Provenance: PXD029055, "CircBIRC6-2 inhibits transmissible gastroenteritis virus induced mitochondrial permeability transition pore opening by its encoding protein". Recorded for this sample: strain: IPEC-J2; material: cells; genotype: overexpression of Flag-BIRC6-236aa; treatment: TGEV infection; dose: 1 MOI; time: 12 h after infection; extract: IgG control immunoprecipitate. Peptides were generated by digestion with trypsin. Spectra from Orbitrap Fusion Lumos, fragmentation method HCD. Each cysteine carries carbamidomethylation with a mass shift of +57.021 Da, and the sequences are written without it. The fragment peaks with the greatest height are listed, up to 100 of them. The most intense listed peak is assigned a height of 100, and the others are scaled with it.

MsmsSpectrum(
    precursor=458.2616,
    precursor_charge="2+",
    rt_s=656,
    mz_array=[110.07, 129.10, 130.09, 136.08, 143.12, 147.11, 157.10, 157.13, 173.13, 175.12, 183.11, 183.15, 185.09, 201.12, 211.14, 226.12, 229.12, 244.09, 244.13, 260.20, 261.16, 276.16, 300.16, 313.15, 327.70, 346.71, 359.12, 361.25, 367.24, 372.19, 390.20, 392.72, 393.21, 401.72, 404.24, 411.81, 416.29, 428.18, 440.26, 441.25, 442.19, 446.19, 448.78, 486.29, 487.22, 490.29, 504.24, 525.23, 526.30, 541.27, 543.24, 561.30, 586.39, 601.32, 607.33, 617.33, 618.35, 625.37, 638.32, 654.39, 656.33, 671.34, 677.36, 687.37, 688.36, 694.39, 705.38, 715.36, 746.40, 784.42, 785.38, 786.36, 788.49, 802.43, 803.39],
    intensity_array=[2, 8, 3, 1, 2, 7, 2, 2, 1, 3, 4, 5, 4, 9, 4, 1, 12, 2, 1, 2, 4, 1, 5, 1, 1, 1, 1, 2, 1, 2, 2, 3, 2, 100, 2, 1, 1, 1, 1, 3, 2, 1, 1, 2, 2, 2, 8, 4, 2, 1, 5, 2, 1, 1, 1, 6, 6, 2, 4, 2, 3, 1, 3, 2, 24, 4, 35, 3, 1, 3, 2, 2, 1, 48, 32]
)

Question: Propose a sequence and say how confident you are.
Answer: IPSQETIK 0.99

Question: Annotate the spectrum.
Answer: 147.11: y1; 260.20: y2; 361.25: y3; 490.29: y4; 618.35: y5; 705.38: y6; 802.43: y7; 401.72: y7++; 211.14: b2; 656.33: b6; 129.10: y1-H2O; 130.09: y1-NH3; 601.32: y5-NH3; 687.37: y6-H2O; 784.42: y7-H2O; 392.72: y7-H2O++; 393.21: y7-NH3++; 638.32: b6-H2O; 183.15: a2; 157.10: int. PS-CO; 185.09: int. PS; 313.15: int. PSQ; 442.19: int. PSQE; 446.19: int. SQET; 543.24: int. PSQET

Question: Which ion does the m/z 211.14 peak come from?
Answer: The ion b2 gives the peak at m/z 211.14; it corresponds to the first 2 residues (IP), charge 1+.

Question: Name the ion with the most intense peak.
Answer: For m/z 401.72, the assignment is y7++: the last 7 residues (PSQETIK), charge 2+.

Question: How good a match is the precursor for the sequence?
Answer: +1.5 ppm, based on a calculated m/z of 458.2609.